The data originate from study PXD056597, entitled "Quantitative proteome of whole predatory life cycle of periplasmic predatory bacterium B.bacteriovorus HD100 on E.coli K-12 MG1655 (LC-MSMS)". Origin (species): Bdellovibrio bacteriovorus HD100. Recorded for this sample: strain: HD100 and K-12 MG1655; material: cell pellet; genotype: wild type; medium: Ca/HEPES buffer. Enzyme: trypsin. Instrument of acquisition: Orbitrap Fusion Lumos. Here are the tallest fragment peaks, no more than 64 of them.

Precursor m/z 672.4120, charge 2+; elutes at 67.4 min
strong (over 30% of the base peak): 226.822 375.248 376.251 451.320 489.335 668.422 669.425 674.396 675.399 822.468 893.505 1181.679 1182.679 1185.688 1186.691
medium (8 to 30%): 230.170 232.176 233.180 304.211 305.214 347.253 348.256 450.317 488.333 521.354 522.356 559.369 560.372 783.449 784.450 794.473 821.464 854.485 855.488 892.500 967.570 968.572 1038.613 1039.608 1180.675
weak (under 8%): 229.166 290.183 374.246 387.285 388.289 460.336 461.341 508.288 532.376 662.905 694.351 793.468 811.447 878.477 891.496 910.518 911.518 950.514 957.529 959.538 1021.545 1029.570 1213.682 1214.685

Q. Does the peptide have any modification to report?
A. Yes, it carries a TMTpro tag on the N-terminus and a TMTpro tag on K7.

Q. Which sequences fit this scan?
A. (+304.21)-ALADFAK(+304.21)
Posterior probability: 99%
Could also be: none found

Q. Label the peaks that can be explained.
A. b4 at 675.399; y3 at 669.425; b1 at 376.251; y1 at 451.320; b2 at 489.335; b5 at 822.468; b6 at 893.505; b3 at 560.372; y5 at 855.488; y6 at 968.572; y2 at 522.356; y4 at 784.450; intact tag at 305.214; a1 at 348.256; a5 at 794.473; a2 at 461.341; a3 at 532.376

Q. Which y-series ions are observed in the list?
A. y1, y2, y3, y4, y5 and y6.

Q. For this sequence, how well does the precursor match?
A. From the calculated m/z, 672.4126, an error of -0.8 ppm follows.

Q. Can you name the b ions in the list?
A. b1, b2, b3, b4, b5 and b6.